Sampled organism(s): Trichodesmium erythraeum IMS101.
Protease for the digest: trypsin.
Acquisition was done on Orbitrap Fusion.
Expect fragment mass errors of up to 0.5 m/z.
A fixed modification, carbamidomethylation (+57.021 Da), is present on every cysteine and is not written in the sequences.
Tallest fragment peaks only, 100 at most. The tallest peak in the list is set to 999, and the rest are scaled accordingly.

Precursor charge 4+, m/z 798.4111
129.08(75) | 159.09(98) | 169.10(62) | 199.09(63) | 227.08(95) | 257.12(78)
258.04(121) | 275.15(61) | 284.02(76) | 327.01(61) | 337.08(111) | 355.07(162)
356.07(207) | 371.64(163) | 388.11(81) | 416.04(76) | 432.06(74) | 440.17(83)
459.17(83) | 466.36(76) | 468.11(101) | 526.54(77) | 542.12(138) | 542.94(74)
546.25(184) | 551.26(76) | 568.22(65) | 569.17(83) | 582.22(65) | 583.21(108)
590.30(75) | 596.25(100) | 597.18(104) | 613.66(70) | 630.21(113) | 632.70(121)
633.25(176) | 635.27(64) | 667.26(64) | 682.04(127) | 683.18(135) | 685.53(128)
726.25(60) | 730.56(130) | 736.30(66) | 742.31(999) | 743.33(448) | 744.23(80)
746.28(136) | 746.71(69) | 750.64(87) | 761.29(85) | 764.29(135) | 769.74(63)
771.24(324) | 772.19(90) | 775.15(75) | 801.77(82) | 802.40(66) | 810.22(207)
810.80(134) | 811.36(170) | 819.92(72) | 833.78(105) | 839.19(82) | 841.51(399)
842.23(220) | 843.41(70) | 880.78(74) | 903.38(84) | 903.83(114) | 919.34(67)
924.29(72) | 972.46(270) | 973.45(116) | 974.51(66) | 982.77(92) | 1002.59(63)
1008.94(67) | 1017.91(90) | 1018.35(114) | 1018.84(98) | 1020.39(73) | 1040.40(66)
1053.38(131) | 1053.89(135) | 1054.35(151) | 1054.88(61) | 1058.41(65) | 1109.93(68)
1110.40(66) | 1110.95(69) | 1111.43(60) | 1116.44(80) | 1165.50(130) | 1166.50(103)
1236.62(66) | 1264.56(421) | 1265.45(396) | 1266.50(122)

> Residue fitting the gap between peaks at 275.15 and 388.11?
It works out to 112.96, which fits leucine or isoleucine (L/I) (residue mass 113.08).

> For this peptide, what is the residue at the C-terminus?
K = lysine.

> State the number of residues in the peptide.
It has 29 residues.

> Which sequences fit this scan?
VKQELMEHGLVPEEWGGDAIMVPVSAIQK
Probability correct: 0.99

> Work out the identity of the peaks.
ion	m/z
y7	742.31
y7 13C	743.33
b11	1264.56
y8	841.51
b11 13C	1265.45
y9	972.46
b3	356.07
b14++	810.22
y5	546.25
y7++	371.64
b13++	746.28
b19++	1053.89
b10	1165.50
b11++	632.70
y2-NH3	258.04
y9 13C	973.45
b18++	1018.35
b15++	903.83
b10++	583.21
b10 13C	1166.50
b4-NH3	468.11
imm W	159.09
y4	459.17
y3	388.11
y2-H2O	257.12
b20++	1109.93
a11	1236.62
y2	275.15